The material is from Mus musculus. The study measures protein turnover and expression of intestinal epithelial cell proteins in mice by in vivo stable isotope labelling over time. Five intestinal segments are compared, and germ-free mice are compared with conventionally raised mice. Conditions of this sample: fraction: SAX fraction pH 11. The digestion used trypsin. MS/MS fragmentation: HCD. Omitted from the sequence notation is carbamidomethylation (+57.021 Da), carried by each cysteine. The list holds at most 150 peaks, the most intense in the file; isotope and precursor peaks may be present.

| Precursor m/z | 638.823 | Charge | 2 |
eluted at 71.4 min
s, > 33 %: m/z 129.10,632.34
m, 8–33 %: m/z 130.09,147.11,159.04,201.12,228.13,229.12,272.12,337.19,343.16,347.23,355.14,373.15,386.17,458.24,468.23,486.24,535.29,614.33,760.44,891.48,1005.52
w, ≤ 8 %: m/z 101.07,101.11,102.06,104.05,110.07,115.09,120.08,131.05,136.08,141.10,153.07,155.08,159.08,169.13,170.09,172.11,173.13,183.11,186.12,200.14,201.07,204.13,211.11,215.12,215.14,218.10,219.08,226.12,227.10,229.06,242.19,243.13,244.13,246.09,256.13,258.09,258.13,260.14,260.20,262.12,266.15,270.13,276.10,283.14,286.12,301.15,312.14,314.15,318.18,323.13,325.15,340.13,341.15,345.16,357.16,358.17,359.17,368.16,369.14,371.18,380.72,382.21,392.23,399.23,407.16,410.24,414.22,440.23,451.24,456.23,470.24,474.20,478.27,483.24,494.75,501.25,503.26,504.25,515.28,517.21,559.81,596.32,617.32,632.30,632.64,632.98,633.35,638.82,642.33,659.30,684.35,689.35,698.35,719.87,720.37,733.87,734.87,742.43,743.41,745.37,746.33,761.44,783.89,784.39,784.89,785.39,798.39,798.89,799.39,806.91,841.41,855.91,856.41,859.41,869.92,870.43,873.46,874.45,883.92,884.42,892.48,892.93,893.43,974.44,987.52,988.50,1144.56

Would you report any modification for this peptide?
Yes, the following: carbamylation on the N-terminus.

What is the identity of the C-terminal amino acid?
Lysine, written K.

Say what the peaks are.
147.11 is y1 +K | 260.20 is y2 +L | 347.23 is y3 +S | 478.27 is y4 +M | 535.29 is y5 +G | 632.34 is y6 +P | 760.44 is y7 +K | 380.72 is y7++ | 891.48 is y8 +M | 1005.52 is y9 +N | 503.26 is y9++ | 559.81 is y10++ +L | 159.04 is b1 +(+43.01)-D | 272.12 is b2 +L | 386.17 is b3 +N | 517.21 is b4 +M | 129.10 is y1-H2O | 130.09 is y1-NH3 | 242.19 is y2-H2O | 614.33 is y6-H2O | 742.43 is y7-H2O | 743.41 is y7-NH3 | 873.46 is y8-H2O | 874.45 is y8-NH3 | 987.52 is y9-H2O | 988.50 is y9-NH3 | 494.75 is y9-NH3++ | 368.16 is b3-H2O | 369.14 is b3-NH3 | 131.05 is a1 | 244.13 is a2 | 358.17 is a3 | 638.82 is p++ | 155.08 is int. PG | 173.13 is int. SL-CO | 183.11 is int. SL-H2O | 200.14 is int. LN-CO | 201.07 is int. MS-H2O | 201.12 is int. SL | 218.10 is int. NM-CO | 219.08 is int. MS | 228.13 is int. LN | 246.09 is int. NM | 258.09 is int. GMS-H2O | 260.14 is int. MK | 276.10 is int. GMS | 286.12 is int. PGM | 359.17 is int. LNM | 373.15 is int. PGMS | 414.22 is int. MKPG | 486.24 is int. PGMSL | 101.11 is immonium K | 104.05 is immonium M | 633.35 is y6 isotope | 761.44 is y7 isotope | 892.48 is y8 isotope

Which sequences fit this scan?
(+43.01)-DLNMKPGMSLK [strong, 90%]

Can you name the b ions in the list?
b1, b2, b3 and b4.

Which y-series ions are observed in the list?
y1, y2, y3, y4, y5, y6, y7, y8, y9 and y10.

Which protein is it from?
Galectin-2 (Lgals2, Q9CQW5), residues 9 to 19.